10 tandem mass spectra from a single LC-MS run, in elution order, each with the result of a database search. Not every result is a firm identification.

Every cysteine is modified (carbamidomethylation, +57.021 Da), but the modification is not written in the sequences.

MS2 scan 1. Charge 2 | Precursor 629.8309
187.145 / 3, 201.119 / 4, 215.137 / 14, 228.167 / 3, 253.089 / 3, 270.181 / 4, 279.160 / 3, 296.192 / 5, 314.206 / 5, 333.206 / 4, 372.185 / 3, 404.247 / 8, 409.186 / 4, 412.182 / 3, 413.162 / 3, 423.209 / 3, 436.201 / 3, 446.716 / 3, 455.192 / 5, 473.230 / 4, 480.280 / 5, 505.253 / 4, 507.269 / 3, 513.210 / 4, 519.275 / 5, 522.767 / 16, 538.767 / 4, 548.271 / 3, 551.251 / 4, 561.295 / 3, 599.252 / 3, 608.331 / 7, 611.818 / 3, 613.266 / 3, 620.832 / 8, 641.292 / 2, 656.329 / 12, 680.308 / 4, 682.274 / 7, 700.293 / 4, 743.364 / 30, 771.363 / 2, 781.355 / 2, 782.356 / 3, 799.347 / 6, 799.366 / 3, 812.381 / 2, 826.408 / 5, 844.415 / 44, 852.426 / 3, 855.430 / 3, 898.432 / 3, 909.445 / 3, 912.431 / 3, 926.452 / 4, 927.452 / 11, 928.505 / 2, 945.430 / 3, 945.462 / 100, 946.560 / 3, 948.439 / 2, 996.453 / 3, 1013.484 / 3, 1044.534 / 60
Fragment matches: 333.206 is y3; 404.247 is y4; 519.275 is y5; 656.329 is y6; 743.364 is y7; 372.185 is y7^2; 844.415 is y8; 945.462 is y9; 473.230 is y9^2; 1044.534 is y10; 522.767 is y10^2; 215.137 is b2; 314.206 is b3; 926.452 is b9; 1013.484 is b10; 826.408 is y8-H2O; 927.452 is y9-H2O; 296.192 is b3-H2O; 187.145 is a2; 620.832 is parent-H2O^2
Candidate sequences:
1. TLVTTSHDASVK, probability 99%
Explained intensity: 69%
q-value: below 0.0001

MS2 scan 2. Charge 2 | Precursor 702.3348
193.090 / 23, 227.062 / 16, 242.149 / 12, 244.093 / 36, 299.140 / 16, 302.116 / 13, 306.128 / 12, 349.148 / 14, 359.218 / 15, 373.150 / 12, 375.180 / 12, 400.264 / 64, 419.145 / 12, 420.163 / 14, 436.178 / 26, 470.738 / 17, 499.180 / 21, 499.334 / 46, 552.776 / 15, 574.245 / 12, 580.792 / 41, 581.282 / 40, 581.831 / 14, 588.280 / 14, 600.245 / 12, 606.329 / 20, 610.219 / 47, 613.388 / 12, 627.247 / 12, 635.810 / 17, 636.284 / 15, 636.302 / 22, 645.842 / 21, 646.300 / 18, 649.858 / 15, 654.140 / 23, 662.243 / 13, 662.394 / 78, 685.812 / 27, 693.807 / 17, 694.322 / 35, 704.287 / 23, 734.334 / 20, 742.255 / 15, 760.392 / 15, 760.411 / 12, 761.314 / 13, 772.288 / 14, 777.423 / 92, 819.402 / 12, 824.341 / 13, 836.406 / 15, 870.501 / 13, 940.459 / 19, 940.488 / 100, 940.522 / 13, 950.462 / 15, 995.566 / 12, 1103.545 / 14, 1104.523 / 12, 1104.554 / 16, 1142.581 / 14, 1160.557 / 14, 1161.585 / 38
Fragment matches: 400.264 is y3; 499.334 is y4; 662.394 is y5; 777.423 is y6; 940.488 is y7; 1103.545 is y8; 1160.557 is y9; 580.792 is y9^2; 244.093 is b2; 627.247 is b5; 742.255 is b6; 760.392 is y6-NH3; 1142.581 is y9-H2O; 635.810 is y10-H2O^2; 636.302 is y10-NH3^2; 227.062 is b2-NH3; 610.219 is b5-NH3; 693.807 is parent-NH3^2; 349.148 is internal QGY; 499.180 is internal GYYD; 1104.554 is y8 13C
Candidate sequences:
1. N(deam)QGYYDYVKPR, probability 80%
2. NQ(deam)GYYDYVKPR, probability 15%

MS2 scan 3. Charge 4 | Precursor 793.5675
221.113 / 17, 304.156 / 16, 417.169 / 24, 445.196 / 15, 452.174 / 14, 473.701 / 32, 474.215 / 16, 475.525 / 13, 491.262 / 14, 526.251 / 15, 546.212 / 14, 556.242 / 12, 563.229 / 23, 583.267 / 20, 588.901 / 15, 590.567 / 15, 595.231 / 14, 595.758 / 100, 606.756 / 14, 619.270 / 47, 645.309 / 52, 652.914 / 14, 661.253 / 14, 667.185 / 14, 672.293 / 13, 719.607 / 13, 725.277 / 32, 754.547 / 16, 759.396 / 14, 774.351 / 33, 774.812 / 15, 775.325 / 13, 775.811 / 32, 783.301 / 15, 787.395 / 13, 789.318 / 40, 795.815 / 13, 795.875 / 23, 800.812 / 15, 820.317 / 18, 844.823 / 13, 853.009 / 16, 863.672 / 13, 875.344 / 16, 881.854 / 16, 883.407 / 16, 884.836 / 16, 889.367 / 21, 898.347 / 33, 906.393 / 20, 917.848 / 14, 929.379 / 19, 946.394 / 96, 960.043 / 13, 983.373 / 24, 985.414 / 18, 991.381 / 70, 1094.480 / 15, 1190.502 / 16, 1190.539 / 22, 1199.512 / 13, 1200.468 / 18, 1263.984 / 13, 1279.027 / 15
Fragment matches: 304.156 is y2; 221.113 is y3^2; 645.309 is y5; 774.351 is y6; 889.367 is y7; 445.196 is y7^2; 946.394 is y8; 473.701 is y8^2; 1190.539 is y10; 595.758 is y10^2; 619.270 is b5; 725.277 is b11^2; 774.812 is b12^2; 898.347 is b14^2; 991.381 is b16^2; 661.253 is b16^3; 1263.984 is b21^2; 929.379 is y8-NH3; 556.242 is b9-H2O^2; 917.848 is b15-H2O^2; 789.318 is parent-NH3^4
Candidate sequences:
1. GTHWHPEHFCCVSCGEPFGDEGFHER, probability 90%
Explained intensity: 51%
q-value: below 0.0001

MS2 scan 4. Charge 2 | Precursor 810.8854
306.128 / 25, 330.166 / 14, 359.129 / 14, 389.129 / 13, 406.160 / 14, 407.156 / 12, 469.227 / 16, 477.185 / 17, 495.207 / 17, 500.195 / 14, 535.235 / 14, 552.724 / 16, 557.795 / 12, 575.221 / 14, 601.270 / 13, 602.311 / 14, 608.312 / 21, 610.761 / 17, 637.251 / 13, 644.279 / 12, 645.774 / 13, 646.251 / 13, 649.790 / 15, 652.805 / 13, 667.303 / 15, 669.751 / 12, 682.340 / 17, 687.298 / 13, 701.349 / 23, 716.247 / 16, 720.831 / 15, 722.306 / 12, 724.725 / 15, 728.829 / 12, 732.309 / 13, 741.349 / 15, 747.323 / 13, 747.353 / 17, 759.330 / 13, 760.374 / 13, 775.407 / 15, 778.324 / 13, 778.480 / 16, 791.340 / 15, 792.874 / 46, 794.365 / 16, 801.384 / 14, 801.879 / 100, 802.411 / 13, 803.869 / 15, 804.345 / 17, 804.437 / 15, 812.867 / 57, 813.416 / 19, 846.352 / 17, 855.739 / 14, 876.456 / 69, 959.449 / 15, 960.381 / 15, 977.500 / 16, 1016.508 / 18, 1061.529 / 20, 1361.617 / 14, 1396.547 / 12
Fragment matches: 775.407 is y7; 876.456 is y8; 977.500 is y9; 557.795 is y10^2; 608.312 is y11^2; 406.160 is b3; 644.279 is b5; 846.352 is b7; 959.449 is b8; 801.879 is parent-H2O^2
Candidate sequences:
1. EEFTHTTLAADVMR, probability 60%

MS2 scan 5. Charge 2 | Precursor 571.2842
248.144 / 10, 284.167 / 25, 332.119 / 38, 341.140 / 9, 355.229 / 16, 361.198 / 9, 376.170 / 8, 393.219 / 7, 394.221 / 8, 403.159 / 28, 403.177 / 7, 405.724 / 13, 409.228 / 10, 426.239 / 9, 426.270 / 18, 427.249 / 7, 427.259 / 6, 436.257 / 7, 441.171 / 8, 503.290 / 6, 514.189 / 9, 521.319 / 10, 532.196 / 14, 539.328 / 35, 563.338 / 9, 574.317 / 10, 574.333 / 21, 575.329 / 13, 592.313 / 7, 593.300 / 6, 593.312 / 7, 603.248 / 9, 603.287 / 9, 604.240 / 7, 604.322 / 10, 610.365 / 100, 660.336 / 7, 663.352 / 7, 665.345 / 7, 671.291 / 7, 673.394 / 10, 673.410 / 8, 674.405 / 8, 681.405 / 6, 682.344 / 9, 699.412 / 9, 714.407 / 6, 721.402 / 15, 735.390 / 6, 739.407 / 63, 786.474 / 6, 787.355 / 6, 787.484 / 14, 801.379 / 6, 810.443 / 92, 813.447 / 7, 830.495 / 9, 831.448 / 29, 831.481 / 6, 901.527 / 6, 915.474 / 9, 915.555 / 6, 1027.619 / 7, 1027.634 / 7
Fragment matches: 284.167 is y2; 426.239 is y4; 539.328 is y5; 610.365 is y6; 739.407 is y7; 810.443 is y8; 405.724 is y8^2; 332.119 is b3; 403.159 is b4; 532.196 is b5; 603.248 is b6; 787.355 is b8; 721.402 is y7-H2O; 361.198 is y7-H2O^2; 514.189 is b5-H2O; 393.219 is internal LAAH
Candidate sequences:
1. SN(-nh3)FAEALAAHK, probability 70%

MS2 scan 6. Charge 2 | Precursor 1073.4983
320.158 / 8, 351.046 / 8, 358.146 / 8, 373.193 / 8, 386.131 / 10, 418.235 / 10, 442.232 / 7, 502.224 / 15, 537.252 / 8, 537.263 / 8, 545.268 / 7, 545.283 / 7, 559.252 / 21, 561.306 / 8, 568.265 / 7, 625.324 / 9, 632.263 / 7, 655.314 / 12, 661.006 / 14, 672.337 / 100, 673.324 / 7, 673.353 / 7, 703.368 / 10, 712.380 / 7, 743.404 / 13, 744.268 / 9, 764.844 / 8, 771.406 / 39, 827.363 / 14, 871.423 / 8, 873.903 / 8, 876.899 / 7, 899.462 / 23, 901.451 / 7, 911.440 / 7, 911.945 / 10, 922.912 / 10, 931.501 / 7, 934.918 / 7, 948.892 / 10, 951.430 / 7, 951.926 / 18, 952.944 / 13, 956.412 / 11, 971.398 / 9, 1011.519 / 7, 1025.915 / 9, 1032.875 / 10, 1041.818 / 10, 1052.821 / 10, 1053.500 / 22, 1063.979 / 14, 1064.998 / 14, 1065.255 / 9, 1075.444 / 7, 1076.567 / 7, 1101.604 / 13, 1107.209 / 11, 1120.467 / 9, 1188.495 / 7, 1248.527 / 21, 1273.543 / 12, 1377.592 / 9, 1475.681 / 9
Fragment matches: 827.363 is y6; 951.430 is y15^2; 373.193 is b3; 672.337 is b6; 771.406 is b7; 899.462 is b8; 655.314 is b6-NH3
Candidate sequences:
1. IMQEAVVQYEQYEQEMK, probability 80%

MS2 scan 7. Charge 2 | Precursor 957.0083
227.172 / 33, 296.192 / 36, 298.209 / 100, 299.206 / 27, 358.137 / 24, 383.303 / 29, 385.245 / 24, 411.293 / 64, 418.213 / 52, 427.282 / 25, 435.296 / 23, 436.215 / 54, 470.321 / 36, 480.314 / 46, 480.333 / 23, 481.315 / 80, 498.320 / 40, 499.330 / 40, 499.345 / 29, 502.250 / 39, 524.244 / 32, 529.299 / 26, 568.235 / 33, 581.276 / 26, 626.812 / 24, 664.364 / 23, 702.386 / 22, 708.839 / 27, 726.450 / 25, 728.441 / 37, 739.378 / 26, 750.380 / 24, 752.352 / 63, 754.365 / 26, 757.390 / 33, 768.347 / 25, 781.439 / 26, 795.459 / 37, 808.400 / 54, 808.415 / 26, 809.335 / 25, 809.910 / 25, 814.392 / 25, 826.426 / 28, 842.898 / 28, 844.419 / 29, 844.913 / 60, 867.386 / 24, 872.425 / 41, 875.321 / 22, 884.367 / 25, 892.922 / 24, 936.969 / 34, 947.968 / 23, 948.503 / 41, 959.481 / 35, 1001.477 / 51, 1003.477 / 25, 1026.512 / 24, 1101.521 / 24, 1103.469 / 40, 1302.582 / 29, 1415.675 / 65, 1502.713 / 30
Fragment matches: -
Candidate sequences: no confident match

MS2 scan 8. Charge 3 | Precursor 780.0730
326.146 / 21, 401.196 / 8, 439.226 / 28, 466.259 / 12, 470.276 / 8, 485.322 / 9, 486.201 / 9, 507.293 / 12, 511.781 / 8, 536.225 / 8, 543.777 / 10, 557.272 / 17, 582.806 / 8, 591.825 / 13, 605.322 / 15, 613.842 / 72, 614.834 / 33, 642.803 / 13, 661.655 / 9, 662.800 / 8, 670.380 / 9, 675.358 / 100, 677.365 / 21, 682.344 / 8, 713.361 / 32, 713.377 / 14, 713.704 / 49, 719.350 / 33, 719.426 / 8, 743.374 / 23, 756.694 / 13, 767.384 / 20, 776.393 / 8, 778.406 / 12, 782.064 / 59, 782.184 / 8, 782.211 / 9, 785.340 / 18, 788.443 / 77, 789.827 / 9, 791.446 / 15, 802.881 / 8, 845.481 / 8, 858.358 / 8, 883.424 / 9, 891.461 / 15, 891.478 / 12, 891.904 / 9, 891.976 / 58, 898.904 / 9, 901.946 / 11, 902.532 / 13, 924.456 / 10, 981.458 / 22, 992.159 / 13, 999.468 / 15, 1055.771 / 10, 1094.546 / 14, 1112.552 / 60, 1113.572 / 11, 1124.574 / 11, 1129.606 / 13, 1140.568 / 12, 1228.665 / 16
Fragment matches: 675.358 is y6; 788.443 is y7; 1129.606 is y10; 613.842 is y11^2; 670.380 is y12^2; 785.340 is b7; 999.468 is b9; 1112.552 is b10; 719.350 is b13^2; 605.322 is y11-NH3^2; 981.458 is b9-H2O; 1094.546 is b10-H2O; 767.384 is b14-NH3^2; 326.146 is internal PNN; 439.226 is internal IPNN
Candidate sequences:
1. STQTTHELTIPNNLIGCIIGR, probability 90%
Explained intensity: 42%
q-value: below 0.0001

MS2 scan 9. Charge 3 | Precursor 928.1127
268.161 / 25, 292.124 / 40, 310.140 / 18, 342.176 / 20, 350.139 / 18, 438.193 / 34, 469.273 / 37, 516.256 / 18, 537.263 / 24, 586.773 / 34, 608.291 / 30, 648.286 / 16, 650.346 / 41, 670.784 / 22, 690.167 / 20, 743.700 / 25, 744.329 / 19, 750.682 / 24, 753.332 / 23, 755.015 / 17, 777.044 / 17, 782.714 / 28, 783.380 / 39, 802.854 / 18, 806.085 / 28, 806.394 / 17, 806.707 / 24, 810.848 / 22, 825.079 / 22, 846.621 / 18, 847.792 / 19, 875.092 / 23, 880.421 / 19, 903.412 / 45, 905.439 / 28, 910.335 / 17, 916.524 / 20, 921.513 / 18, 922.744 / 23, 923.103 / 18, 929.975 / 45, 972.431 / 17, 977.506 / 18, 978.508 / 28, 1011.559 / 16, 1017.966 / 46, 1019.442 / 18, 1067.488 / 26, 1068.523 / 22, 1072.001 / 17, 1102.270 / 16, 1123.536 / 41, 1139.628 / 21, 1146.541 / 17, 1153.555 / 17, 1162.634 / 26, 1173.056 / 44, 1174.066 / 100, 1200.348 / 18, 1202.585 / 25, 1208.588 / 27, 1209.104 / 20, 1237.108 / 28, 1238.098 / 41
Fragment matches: 310.140 is y2; 438.193 is y4; 537.263 is y5; 650.346 is y6; 977.506 is y9; 1162.634 is y11; 1068.523 is y20^2; 586.773 is b11^2; 753.332 is b14^2; 810.848 is b15^2; 903.412 is b17^2; 1123.536 is b21^2; 1173.056 is b22^2; 1208.588 is b23^2; 1237.108 is b24^2; 350.139 is y3-NH3; 744.329 is b14-H2O^2
Candidate sequences:
1. FGAFHSPALEDADFDGKPMVLVAGQY, probability 90%
Explained intensity: 29%
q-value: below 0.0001

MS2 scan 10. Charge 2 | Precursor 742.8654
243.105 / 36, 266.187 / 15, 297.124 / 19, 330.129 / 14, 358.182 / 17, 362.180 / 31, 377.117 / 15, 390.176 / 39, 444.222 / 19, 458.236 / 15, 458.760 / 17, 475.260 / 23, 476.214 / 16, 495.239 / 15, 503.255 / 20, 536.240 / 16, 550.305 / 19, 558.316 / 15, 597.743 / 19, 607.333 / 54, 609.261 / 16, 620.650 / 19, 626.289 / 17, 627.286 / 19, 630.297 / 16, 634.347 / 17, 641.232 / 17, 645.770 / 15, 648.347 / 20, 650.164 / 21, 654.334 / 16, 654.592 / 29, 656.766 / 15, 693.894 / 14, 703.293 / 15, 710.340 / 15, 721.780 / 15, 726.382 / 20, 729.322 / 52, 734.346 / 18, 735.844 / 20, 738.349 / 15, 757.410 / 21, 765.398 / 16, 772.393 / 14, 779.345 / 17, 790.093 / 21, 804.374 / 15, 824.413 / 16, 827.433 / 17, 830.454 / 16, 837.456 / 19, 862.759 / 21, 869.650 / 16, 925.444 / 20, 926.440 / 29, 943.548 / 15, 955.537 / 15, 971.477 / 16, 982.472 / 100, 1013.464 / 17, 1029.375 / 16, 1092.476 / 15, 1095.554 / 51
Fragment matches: 626.289 is y6; 925.444 is y8; 982.472 is y9; 1095.554 is y10; 243.105 is b3; 390.176 is b4; 503.255 is b5; 609.261 is y6-NH3; 729.322 is b7-NH3; 362.180 is a4; 734.346 is parent-NH3^2
Candidate sequences:
1. AGNFIGWLHIDGAN, probability 85%
Explained intensity: 30%
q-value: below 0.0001

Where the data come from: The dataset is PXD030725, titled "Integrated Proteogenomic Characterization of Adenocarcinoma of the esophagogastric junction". Sample species: Homo sapiens. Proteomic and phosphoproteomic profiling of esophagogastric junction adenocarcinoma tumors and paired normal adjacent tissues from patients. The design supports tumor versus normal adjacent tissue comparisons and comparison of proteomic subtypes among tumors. Sample conditions: material: esophagogastric junction tissue. Enzyme used for proteolysis: trypsin. Note that the instrument was autoflex.